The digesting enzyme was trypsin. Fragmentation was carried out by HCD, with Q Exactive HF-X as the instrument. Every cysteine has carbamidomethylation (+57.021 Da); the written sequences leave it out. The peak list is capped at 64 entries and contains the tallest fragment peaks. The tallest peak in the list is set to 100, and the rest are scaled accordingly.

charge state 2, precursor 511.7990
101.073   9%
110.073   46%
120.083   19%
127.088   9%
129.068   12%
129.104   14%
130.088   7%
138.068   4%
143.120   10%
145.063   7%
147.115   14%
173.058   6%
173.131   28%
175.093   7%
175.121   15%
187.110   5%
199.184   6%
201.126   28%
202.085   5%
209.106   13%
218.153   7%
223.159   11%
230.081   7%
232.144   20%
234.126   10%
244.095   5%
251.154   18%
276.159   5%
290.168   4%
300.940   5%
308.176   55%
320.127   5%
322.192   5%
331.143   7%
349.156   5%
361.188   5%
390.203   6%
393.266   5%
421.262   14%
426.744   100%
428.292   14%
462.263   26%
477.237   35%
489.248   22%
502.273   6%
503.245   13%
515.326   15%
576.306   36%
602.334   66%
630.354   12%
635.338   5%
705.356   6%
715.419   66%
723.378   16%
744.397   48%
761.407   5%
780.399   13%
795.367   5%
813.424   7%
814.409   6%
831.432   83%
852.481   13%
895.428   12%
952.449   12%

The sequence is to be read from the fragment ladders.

The neutral mass calculated from the precursor m/z 511.7990 and charge 2+ is 1021.583 Da.

y series from the C-terminal end, starting value H2O + H+ (19.018):
y1 175.121: +156.103 = R
y2 232.144: +57.023 = G
y3 361.188: +129.044 = E
y4 489.248: +128.060 = Q
y5 602.334: +113.086 = L/I
y6 715.419: +113.085 = L/I
y7 852.481: +137.062 = H
From the last y ion to the whole peptide (MH+): 170.11 = possibly A + V, or G + L/I (order not shown)

Starting from a proton (1.007), the b series reads from the N-terminus:
b(n) 308.176: +307.169 = an open gap
b(n) 421.262: +113.086 = L/I

What the steps support is [gap 170.11]HLLQEGR; they leave the rest open. L = Leu or Ile.

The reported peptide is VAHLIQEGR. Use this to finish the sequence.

Gap 170.11 -> VA (170.106)
Total: 1021.567 Da calculated, 1021.583 Da from the precursor.

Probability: 99%
Fragment matches:
immonium Q	101.07
immonium H	110.07
a2	143.12
y1	175.12
internal-AH	209.11
internal-HL-CO	223.16
y2	232.14
internal-HL	251.15
b3-H2O	290.17
b3	308.18
internal-AHL	322.19
y3	361.19
a4	393.27
b4	421.26
y7++	426.74
y8++	462.26
y4	489.25
y5	602.33
y6	715.42
y7	852.48